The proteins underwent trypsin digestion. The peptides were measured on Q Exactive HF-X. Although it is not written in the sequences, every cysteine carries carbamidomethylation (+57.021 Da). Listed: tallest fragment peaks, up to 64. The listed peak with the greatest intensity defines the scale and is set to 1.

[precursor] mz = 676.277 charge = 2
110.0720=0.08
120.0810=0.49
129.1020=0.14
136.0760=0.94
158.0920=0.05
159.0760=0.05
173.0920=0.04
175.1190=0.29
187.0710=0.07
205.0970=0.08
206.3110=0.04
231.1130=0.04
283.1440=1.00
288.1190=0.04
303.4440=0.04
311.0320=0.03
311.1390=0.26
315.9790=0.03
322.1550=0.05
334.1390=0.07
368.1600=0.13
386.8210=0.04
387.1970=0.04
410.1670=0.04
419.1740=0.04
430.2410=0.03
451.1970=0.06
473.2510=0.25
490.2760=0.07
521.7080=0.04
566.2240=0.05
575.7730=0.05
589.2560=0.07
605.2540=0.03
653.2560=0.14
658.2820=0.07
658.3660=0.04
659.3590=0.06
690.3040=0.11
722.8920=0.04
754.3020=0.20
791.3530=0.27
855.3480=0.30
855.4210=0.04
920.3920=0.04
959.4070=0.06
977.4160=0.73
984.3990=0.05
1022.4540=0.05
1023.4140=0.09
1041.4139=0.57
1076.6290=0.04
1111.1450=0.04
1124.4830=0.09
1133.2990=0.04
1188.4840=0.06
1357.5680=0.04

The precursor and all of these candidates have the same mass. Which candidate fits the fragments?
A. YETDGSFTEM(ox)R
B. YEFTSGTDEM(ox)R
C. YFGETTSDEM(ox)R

C fits best.

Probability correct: 0.99
Fragment assignments: {"y1": 175.1190, "y2": 322.1550, "y3": 451.1970, "y4": 566.2240, "y5": 653.2560, "y6": 754.3020, "y7": 855.3480, "y8": 984.3990, "y9": 1041.4139, "y10": 1188.4840, "b2": 311.1390, "b3": 368.1600, "y1-NH3": 158.0920, "y3-CH4SO": 387.1970, "y5-CH4SO": 589.2560, "y6-CH4SO": 690.3040, "y7-CH4SO": 791.3530, "y7-H2O++": 419.1740, "y8-CH4SO": 920.3920, "y9-CH4SO": 977.4160, "y9-H2O": 1023.4140, "y10-CH4SO": 1124.4830, "a2": 283.1440, "int(GE-CO)": 159.0760, "int(GE)": 187.0710, "int(FG)": 205.0970, "int(GET)": 288.1190, "int(FGE)": 334.1390, "Imm-F": 120.0810, "Imm-Y": 136.0760}